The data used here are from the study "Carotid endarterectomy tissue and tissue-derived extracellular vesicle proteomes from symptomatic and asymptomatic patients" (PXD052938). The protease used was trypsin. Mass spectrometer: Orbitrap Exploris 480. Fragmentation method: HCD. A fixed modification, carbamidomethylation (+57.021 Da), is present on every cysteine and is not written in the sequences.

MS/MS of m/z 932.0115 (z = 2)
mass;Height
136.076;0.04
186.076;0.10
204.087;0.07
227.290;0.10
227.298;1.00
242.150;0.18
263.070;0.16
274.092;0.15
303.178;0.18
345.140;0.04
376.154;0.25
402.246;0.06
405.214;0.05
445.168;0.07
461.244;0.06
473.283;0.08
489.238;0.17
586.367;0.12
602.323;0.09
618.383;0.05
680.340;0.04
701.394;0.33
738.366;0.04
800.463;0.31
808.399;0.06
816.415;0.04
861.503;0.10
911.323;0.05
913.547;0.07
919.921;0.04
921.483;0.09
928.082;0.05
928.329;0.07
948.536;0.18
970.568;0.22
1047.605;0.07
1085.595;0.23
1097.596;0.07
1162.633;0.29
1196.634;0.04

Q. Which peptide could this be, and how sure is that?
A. DM[Oxidation]LILVDVSGSVSGLTLK 99%

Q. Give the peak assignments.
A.
m/z 701.394: b6
m/z 1162.633: y12
m/z 376.154: b3
m/z 948.536: y10
m/z 489.238: b4
m/z 263.070: b2
m/z 861.503: y9
m/z 602.323: b5
m/z 1047.605: y11
m/z 461.244: a4
m/z 618.383: y6
m/z 816.415: b7
Looks chimeric with: LQYFGQALSGGQDLTQDGLVDLAVGAR/3 at m/z 931.48, with b2 242.150, y3 303.178, y4 402.246, b3 405.214, y5 473.283, y6 586.367, y8 800.463, b7 808.399, y9 913.547, b8 921.483, y10 970.568, y11 1085.595